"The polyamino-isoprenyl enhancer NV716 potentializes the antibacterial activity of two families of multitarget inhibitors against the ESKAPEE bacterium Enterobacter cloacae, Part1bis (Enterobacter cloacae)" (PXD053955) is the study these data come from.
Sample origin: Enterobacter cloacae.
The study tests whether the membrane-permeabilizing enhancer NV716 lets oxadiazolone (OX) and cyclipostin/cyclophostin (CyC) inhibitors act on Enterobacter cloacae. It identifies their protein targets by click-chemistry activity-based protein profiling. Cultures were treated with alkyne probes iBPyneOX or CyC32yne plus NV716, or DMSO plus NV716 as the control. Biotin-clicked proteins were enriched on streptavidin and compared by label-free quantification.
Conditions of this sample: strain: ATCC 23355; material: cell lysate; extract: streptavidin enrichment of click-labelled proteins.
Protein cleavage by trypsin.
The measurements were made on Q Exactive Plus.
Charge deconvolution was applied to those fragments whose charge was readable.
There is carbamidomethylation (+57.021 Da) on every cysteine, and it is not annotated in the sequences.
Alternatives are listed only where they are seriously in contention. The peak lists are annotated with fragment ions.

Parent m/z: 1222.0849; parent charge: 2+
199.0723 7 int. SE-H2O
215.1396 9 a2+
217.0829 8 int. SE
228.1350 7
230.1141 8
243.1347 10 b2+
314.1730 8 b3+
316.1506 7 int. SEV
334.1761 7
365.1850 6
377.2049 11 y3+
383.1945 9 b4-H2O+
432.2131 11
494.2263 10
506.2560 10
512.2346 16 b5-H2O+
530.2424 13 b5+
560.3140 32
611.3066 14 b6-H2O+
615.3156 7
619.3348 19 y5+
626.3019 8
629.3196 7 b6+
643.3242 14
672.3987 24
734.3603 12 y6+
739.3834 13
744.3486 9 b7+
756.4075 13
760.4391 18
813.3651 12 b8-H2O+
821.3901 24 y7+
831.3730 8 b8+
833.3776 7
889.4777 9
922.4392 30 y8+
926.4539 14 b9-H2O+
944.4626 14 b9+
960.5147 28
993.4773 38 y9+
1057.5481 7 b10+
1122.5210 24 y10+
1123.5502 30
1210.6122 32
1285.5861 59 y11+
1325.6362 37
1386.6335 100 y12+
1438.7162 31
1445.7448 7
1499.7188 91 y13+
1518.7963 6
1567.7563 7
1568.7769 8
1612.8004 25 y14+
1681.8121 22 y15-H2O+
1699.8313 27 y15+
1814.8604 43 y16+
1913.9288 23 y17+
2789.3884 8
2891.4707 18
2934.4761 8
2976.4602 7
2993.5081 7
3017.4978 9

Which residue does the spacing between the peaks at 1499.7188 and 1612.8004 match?
Observed 113.0816, residue mass 113.0841, matched to leucine or isoleucine (L/I).

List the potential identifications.
ELASEVDSLLTYEATSDLETEK
Match probability: 0.99
Alternative assignments: none found

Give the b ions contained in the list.
b2, b3, b5, b6, b7, b8, b9 and b10.

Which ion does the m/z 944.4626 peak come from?
m/z 944.4626, ion b9+, the first 9 residues (ELASEVDSL), charge 1+.

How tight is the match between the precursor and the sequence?
Taking 1222.0841 as the calculated m/z, the error equals +0.6 ppm.